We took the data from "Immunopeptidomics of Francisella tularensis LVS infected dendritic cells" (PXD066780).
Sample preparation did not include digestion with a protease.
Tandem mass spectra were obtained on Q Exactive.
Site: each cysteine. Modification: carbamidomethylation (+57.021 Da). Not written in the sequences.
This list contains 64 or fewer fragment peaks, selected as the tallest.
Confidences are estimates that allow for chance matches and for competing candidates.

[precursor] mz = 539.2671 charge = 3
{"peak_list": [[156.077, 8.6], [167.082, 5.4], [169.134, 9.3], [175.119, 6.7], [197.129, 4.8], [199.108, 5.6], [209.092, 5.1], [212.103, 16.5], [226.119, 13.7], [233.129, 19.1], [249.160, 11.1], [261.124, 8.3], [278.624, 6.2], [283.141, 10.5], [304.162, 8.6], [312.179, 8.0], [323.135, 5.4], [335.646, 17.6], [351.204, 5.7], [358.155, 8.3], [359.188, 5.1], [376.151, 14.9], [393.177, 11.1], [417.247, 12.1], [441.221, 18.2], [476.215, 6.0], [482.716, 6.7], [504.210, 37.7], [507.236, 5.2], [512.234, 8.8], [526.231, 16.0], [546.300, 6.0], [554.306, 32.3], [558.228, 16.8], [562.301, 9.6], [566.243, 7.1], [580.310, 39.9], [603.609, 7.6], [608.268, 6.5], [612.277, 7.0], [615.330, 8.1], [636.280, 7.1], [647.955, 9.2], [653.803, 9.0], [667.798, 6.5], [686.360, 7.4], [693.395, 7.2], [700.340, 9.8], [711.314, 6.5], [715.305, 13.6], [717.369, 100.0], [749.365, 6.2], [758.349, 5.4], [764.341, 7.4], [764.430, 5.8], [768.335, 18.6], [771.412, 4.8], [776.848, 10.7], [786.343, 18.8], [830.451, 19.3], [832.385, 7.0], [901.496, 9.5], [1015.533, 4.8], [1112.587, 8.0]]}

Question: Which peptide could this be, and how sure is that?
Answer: PYDQPNAIYIERH, probability 99%

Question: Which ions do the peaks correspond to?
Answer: y1 156.077, internal PN 212.103, internal QP 226.119, a2 233.129, b2 261.124, internal PNA 283.141, y2 312.179, y5++ 359.188, b3 376.151, y3 441.221, a4 476.215, b4 504.210, y4 554.306, internal YIER 562.301, y5-NH3 700.340, b6 715.305, y5 717.369, a7 758.349, b7-H2O 768.335, b7 786.343, y6 830.451, y7 901.496, y8 1015.533, y9 1112.587

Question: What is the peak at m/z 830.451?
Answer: The peak at m/z 830.451 is the ion y6, which here means the last 6 residues (IYIERH), charge 1+.